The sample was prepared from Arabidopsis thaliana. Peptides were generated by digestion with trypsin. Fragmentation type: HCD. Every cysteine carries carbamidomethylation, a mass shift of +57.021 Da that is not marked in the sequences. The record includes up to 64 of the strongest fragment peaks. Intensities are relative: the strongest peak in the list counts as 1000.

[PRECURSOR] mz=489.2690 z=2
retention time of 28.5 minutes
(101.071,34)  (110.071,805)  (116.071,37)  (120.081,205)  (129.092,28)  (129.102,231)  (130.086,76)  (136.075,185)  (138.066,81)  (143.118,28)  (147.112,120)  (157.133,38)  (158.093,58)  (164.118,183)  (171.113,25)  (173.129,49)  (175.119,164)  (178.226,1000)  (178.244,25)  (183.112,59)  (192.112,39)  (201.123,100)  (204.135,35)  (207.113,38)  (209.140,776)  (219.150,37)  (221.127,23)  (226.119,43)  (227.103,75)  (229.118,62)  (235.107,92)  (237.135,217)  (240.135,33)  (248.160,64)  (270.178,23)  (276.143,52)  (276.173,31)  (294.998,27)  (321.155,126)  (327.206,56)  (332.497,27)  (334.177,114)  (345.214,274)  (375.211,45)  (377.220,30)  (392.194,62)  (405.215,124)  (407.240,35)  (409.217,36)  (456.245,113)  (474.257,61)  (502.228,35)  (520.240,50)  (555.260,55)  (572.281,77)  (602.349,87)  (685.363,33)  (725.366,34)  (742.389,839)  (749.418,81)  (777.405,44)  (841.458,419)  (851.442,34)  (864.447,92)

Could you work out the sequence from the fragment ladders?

Taking the precursor at m/z 489.2690 with its charge of 2+, we get a neutral mass of 976.523 Da.

The y ions, taken from the C-terminus, build up from water plus a proton (19.018):
y1 147.112: +128.094 = K
y2 248.160: +101.048 = T
y3 345.214: +97.054 = P
y4 474.257: +129.043 = E
y5 602.349: +128.092 = K
y6 749.418: +147.069 = F
y7 864.447: +115.029 = D
Remainder from the last y ion to MH+: 113.08 = L/I

Match = LDFKEPTK, mass (calc.) = 976.523 Da. The steps do not tell L from I, so the letters chosen there are not shown by the ladders.

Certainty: 0.99
Peak labels:
147.112: y1
248.160: y2
345.214: y3
474.257: y4
602.349: y5
749.418: y6
375.211: y6^2
864.447: y7
229.118: b2
129.102: y1-H2O
130.086: y1-NH3
327.206: y3-H2O
456.245: y4-H2O
201.123: a2
120.081: imm. F